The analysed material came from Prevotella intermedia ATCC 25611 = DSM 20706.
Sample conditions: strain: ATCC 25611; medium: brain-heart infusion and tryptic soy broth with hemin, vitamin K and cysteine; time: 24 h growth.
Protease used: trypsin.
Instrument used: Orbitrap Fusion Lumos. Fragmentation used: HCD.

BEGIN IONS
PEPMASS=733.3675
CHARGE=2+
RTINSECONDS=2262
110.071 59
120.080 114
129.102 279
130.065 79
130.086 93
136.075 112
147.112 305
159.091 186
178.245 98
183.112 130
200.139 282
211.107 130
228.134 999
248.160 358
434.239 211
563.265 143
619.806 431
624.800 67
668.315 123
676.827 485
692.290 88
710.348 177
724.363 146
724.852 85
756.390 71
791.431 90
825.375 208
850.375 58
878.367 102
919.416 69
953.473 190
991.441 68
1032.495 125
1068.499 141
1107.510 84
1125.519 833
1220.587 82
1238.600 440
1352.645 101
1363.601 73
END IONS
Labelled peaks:
  147.112 y1 +K
  248.160 y2 +T
  434.239 y3 +W
  710.348 y5 +FE
  825.375 y6 +D
  953.473 y7 +K
  1068.499 y8 +D
  1125.519 y9 +G
  563.265 y9++
  1238.600 y10 +I
  619.806 y10++
  1352.645 y11 +N
  676.827 y11++
  228.134 b2 +IN
  756.390 b7
  1032.495 b9 +FE
  129.102 y1-H2O
  130.086 y1-NH3
  1107.510 y9-H2O
  1220.587 y10-H2O
  668.315 y11-NH3++
  211.107 b2-NH3
  200.139 a2
  724.363 prec-H2O++
  724.852 prec-NH3++
  120.080 imm. F
  159.091 imm. W
First choice: INIGDKDFEWTK, probability 0.99
PTMs: none
Molecular formula: C67H100N16O21
Calculated mass: 1464.7249 Da
Intensity explained: 86%
Measured neutral mass: 1464.720 Da
Termini: one end was not made by the enzyme
Stretches of unproven order: F8-E9